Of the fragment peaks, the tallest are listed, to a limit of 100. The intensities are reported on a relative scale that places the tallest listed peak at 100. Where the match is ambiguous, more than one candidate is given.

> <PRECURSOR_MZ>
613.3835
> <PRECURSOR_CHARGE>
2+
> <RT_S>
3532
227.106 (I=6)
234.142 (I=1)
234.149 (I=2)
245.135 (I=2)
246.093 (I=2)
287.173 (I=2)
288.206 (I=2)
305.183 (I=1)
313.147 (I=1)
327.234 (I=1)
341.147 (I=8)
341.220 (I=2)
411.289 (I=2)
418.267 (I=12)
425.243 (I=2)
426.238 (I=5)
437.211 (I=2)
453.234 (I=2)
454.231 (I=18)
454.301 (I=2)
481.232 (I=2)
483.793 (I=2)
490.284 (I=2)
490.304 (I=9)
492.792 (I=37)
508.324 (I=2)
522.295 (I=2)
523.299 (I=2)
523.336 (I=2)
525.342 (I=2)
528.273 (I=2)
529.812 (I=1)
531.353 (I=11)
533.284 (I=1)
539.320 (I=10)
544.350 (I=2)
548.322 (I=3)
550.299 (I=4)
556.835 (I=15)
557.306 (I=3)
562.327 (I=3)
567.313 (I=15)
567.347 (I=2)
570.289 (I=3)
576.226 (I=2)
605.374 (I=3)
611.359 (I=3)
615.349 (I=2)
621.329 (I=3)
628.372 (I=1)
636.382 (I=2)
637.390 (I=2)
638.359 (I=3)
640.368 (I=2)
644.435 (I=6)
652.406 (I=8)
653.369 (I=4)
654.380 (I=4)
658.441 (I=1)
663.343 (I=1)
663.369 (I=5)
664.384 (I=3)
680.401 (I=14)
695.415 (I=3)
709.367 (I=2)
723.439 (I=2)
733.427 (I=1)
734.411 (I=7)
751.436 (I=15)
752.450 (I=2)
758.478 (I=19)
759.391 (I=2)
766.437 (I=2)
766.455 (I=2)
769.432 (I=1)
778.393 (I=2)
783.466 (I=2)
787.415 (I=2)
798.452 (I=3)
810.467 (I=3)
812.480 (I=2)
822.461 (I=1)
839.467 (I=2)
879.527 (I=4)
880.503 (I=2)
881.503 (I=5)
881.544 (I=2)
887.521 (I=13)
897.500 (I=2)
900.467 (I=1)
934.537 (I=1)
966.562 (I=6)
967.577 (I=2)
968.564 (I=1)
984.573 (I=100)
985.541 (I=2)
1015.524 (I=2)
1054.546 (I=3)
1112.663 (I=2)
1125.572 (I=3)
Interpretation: LKPENLLLASK - confident, 99%
PTMs: none | Chemical formula: C56H100N14O16 | Calculated mass: 1224.7442 Da | Mass error: +6.7 ppm | Explained intensity: 58% | Measured neutral mass: 1224.752 Da | Peptide ends: one end was not made by the enzyme
What each peak is:
y2: 234.142
y3: 305.183
y4: 418.267
y5: 531.353
y6: 644.435
y7: 758.478
y8: 887.521
y9: 984.573
y9++: 492.792
y10: 1112.663
y10++: 556.835
b6: 695.415
y3-H2O: 287.173
y9-H2O: 966.562
y9-H2O++: 483.793
y10-NH3++: 548.322
int PEN: 341.147
int NLL: 341.220
int PENL: 454.231
int NLLL: 454.301
int PENLL: 567.313
int PENLLL: 680.401

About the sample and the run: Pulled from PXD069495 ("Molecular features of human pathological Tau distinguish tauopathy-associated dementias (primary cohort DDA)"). organism=Homo sapiens. Recorded for this sample: material: cerebral cortex; clinical group: Alzheimer disease; extract: sarkosyl-insoluble fraction. The proteins had been digested by trypsin. The mass spectrometer was timsTOF Pro.